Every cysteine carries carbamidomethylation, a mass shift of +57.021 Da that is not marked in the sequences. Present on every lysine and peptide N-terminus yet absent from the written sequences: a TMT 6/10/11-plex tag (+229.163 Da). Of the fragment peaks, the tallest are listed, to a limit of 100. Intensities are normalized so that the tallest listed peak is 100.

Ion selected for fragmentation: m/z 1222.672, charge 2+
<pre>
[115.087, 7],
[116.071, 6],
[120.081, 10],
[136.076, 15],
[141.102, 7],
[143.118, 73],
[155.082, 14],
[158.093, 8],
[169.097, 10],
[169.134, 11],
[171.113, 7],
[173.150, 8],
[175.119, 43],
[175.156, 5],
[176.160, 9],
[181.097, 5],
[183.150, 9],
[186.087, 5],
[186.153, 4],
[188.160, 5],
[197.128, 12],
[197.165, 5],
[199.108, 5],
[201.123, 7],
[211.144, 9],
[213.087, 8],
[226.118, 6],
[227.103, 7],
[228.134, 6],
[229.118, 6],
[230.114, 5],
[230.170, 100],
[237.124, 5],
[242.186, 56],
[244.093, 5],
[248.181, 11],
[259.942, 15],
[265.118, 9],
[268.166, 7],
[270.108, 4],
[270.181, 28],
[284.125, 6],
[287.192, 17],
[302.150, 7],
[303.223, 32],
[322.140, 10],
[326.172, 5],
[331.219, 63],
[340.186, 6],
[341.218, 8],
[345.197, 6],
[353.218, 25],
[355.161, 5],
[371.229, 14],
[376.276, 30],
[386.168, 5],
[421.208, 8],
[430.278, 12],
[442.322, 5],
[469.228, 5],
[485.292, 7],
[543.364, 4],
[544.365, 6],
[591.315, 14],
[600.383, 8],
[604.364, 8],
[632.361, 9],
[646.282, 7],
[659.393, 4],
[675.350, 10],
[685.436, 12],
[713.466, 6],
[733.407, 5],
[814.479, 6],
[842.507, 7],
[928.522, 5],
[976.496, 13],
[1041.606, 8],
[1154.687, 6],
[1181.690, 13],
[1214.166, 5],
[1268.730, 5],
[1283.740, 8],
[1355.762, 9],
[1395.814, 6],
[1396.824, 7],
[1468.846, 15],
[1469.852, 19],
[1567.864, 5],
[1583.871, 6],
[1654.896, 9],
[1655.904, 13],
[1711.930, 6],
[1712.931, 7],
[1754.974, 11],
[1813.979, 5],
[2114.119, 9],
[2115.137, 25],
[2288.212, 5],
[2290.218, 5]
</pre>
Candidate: TPGFTGADLSNLLNEAAILAAR - high
PTMs: only the fixed ones | Chemical formula: C105[13C]4H179N28[15N]O34 | Explained intensity: 41% | Species: Synechococcus elongatus | Observed mass: 2443.329 Da | Residues whose order the peaks leave open: P2-G3, L19-A21
Peak annotations:
| m/z | ion |
|---|---|
| 230.170 | intact tag |
| 331.219 | b1 |
| 175.119 | y1 |
| 303.223 | a1 |
| 1469.852 | y14 iso1 |
| 1468.846 | y14 |
| 976.496 | b8 |
| 1655.904 | y16 iso1 |
| 430.278 | y4 |
| 685.436 | y7 |
| 120.081 | Imm-F |
| 2114.119 | y21 |
| 1355.762 | y13 |
| 632.361 | b4 |
| 1654.896 | y16 |
| 1041.606 | y10 |
| 604.364 | a4 |
| 341.218 | int NLL |
| 158.093 | y1-NH3 |
| 485.292 | b3 |
| 1712.931 | y17 iso1 |
| 302.150 | int PGF |
| 1583.871 | y15 |
| 1711.930 | y17 |
| 814.479 | y8 |
| 1154.687 | y11 |
| 244.093 | int GAD |
| 1214.166 | parent-NH3++ |
| 733.407 | b5 |
| 928.522 | y9 |
| 1268.730 | y12 |
| 230.114 | int TGA |
| 386.168 | int NEAA |
| 543.364 | y5 |

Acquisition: Sample from Synechococcus elongatus PCC 7942 = FACHB-805. Recorded for this sample: strain: PCC 7942. Enzyme used for proteolysis: trypsin. MS used: Q Exactive HF.